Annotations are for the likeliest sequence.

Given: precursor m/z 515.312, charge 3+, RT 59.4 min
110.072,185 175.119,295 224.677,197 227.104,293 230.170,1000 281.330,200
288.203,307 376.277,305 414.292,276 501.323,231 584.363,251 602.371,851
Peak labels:
* 175.12 = y1
* 227.10 = internal PE
* 230.17 = intact tag
* 288.20 = y2
* 414.29 = b2
* 501.32 = b3
* 584.36 = b4-H2O
* 602.37 = b4
Potential peptides:
1) [TMT6plex]-IASTILTTPELR [fairly high, 90%]
Formula: C66[13C]4H123N16[15N]O21; Monoisotopic mass: 1542.9184 Da; Explained intensity: 80%; Bond coverage: 5 of 11; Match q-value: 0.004; Protein match: Aspartate aminotransferase (got2b, Q7ZWF5); Location: 324-335; Order not fixed by the main ion series: I1-A2, I5-E10

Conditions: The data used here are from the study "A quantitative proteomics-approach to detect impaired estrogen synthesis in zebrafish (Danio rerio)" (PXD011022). The sample was taken from Danio rerio. Tissue homogenized in urea/thiourea/CHAPS/TEAB; TCEP reduction, iodoacetamide alkylation, overnight trypsin digestion; TMT-6plex labelling and pooling; nanoLC gradient 5–95% acetonitrile, data-dependent acquisition on Q Exactive. Digestion of the proteins employed trypsin. The instrument was Q Exactive.